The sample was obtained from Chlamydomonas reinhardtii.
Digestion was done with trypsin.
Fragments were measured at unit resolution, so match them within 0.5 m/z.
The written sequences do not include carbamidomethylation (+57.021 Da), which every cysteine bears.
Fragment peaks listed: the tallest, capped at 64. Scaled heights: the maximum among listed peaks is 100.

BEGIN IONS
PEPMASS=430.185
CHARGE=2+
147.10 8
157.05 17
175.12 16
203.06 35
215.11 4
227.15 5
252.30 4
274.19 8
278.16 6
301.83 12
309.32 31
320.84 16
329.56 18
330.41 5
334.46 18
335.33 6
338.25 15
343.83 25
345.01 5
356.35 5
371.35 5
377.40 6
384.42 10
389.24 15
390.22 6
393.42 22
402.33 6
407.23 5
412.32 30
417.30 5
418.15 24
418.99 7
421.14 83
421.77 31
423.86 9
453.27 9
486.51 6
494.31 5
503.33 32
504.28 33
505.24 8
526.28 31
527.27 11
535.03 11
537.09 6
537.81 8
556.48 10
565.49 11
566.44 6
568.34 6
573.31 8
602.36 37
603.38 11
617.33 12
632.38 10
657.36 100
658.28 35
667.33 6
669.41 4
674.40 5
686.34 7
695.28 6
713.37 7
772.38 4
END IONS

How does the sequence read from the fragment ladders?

The precursor ion (m/z 430.185, charge 2+) has a neutral mass of 858.355 Da.

y series (read from the C-terminus; start 19.018, water plus a proton):
y1 147.10: +128.08 = K/Q
y2 278.16: +131.06 = M
y4 526.28: +248.12 = a gap that may be F + T, or M(+15.99) + T (this step gives no order)
y5 657.36: +131.08 = M
y6 772.38: +115.02 = D
Delta mass, final y ion to intact peptide (MH+): 86.98 = S

b ladder as read from the N-terminus, with a proton (1.007) as the base:
b2 203.06: +202.05 = a gap that may be A + M, or D + S, or T + T (this step gives no order)
b(n) 713.37: +510.31 = unidentified residues
Final b -> MH+ less water: 127.98 = K/Q

Sequence with mass gaps: SDM(248.12 Da)M(K/Q).

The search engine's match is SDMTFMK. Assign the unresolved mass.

248.12 = TF (calculated 248.116)
Its calculated mass is 858.362 Da, and the precursor gives 858.355.

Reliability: 0.95
Fragment matches:
147.10 → y_1
278.16 → y_2
526.28 → y_4
657.36 → y_5
772.38 → y_6
203.06 → b_2
713.37 → b_6
417.30 → b_4-H2O
695.28 → b_6-H2O
175.12 → a_2
421.14 → precursor-H2O++
527.27 → y_4 M+1
658.28 → y_5 M+1